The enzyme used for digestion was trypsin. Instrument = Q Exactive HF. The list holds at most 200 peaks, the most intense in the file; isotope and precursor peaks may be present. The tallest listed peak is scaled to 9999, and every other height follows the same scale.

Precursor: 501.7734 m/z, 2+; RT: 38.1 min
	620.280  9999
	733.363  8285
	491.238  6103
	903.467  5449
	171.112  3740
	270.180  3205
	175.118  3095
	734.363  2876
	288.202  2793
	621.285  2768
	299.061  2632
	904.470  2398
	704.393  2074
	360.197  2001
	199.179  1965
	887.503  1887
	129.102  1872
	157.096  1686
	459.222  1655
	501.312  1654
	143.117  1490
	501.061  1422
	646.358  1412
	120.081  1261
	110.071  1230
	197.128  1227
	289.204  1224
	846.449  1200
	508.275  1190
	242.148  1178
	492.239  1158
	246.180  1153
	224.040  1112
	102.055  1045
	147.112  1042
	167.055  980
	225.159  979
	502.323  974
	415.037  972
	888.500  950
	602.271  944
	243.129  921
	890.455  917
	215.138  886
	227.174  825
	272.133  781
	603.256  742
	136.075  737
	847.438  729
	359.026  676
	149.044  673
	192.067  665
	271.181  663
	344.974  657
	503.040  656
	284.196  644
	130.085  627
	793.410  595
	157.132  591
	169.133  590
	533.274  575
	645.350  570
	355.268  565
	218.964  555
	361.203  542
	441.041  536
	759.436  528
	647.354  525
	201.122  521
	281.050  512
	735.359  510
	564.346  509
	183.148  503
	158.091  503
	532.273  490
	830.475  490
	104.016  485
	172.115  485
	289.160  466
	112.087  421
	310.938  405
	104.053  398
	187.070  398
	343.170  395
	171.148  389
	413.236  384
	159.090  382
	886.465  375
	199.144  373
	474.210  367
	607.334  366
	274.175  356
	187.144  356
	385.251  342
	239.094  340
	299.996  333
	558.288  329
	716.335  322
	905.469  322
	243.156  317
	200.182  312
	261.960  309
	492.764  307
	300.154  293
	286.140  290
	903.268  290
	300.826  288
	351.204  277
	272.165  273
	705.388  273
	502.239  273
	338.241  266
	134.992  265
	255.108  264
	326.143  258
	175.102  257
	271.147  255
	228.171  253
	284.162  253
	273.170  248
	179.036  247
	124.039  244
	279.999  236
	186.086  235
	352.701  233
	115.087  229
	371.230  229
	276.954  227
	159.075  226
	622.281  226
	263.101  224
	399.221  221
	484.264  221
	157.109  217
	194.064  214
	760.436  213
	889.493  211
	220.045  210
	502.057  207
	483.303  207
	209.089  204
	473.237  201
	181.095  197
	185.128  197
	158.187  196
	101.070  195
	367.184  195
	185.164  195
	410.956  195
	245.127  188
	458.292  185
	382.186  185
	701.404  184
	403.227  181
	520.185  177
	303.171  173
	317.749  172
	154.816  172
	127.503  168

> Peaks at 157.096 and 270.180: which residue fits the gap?
Difference 113.084, in line with leucine or isoleucine (L/I) (residue mass 113.084).

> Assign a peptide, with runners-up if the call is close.
VGLLEMANR [0.99]

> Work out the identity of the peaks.
imm E (102.055), imm M (104.053), imm R-NH3 (112.087), a2 (129.102), b2 (157.096), y1-H2O (157.109), y1-NH3 (158.091), y1 (175.118), AN internal (186.086), LL-CO internal (199.179), LL-CO internal 13C (200.182), LL internal (227.174), b3 (270.180), b3 13C (271.181), y2-NH3 (272.133), GLL internal (284.196), y2 (289.160), y3-NH3 (343.170), y3 (360.197), y3 13C (361.203), y6^2+ (367.184), GLLE internal (413.236), y4-NH3 (474.210), y4 (491.238), y4 13C (492.239), precursor-H2O^2+ (492.764), y5-H2O (602.271), y5-NH3 (603.256), y5 (620.280), y5 13C (621.285), y6-NH3 (716.335), y6 (733.363), y6 13C (734.363), y6 13C2 (735.359), y7 (846.449), y8 (903.467), y8 13C (904.470), y8 13C2 (905.469)
Probably co-isolated: IGAIIEDIR [z=2] - b2 (171.112), b3 (242.148), y2 (288.202), y3 (403.227), y4 (532.273), y5 (645.350)